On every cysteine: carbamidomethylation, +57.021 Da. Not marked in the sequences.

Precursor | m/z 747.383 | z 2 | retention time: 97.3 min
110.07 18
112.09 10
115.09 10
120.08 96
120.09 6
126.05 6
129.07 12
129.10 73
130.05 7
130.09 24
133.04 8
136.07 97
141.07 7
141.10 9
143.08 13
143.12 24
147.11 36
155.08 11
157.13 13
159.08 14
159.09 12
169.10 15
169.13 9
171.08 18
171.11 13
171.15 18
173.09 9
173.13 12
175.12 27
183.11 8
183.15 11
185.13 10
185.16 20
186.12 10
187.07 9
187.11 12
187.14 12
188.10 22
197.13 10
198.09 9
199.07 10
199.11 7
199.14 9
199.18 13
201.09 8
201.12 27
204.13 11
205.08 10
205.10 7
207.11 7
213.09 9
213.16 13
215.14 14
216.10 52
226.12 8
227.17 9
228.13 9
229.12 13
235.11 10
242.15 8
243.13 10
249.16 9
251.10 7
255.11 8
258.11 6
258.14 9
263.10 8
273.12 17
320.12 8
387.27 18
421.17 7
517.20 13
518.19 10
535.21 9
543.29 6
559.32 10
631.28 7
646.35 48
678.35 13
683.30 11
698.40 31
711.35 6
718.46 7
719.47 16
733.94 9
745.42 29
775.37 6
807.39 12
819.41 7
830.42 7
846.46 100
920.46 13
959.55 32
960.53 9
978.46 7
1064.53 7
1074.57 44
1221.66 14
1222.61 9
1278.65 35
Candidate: NTGFDITVSGDIVR
Certainty: very strong, 99%
Monoisotopic mass: 1492.7522 Da
Bonds covered: 10 of 13
Order not shown by the fragments: N1-T2, G10-D11, I12-V13
Fragment matches:
mz,ion
112.09,immonium R-NH3
120.08,immonium F
175.12,y1
188.10,a2
198.09,b2-H2O
199.07,b2-NH3
216.10,b2
255.11,b3-H2O
273.12,b3
320.12,int(GFD)
387.27,y3
421.17,int(TGFD)
517.20,b5-H2O
518.19,b5-NH3
535.21,b5
559.32,y5
631.28,b6-NH3
646.35,y6
745.42,y7
846.46,y8
959.55,y9
1074.57,y10
1221.66,y11
1278.65,y12

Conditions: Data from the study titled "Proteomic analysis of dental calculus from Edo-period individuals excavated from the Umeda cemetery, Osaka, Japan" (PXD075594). Sample details: organism: Homo sapiens; material: dental calculus (archaeological). Digestion was done with trypsin. The peptide ions were fragmented by HCD; the mass spectrometer was Q Exactive Plus.